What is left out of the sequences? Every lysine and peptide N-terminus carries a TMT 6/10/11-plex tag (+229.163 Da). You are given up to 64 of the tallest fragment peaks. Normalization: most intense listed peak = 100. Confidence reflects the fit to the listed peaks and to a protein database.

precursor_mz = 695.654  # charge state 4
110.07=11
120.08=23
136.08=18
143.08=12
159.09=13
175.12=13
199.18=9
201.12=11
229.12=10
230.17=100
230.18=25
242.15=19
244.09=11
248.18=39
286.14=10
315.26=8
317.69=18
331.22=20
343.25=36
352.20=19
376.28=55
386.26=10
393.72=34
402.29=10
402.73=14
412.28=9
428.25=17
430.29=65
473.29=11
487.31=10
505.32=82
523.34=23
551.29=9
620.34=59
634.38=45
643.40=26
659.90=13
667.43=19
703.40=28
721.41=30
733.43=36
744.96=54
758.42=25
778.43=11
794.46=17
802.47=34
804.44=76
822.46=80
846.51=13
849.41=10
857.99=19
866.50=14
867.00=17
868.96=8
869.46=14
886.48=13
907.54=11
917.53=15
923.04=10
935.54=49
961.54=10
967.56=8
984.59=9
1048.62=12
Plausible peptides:
* LYQSTLLQDGLKDLLDEK, 0.99
Calculated monoisotopic mass: 2778.5987 Da | Matched intensity: 68% | Organism: Equus caballus | Neutral mass: 2778.587 Da | Order not shown by the fragments: Y2-Q3, G10-L11
Peak labels: y_1 (376.28), y_2 (505.32), y_3 (620.34), y_4 (733.43), y_5 (846.51), y_6 (961.54), y_7(2+) (659.90), y_9(2+) (744.96), y_10(2+) (802.47), y_11(2+) (866.50), y_12(2+) (923.04), b_1 (343.25), b_3 (634.38), b_4 (721.41), b_5 (822.46), b_6 (935.54), b_7 (1048.62), b_13(2+) (967.56), y_2-H2O (487.31), y_11-NH3(2+) (857.99), b_4-H2O (703.40), b_5-H2O (804.44), b_6-H2O (917.53), a_1 (315.26), a_5 (794.46), a_6 (907.54), internal DL-CO (201.12), internal DL (229.12), internal LQ (242.15), internal QD (244.09), internal DGL (286.14), internal KD (473.29), internal DGLK (643.40), imm. Y (136.08), cleaved tag (230.17), y_11(2+)+i (867.00)

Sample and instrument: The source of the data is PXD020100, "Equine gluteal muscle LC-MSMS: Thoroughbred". Taxon: Equus caballus. The sample: strain: Thoroughbred; material: gluteus medius muscle; mixed groups: 5 RER-susceptible and 5 control horses in one TMT11 multiplex. The digestion used trypsin. Data acquired on Q Exactive HF.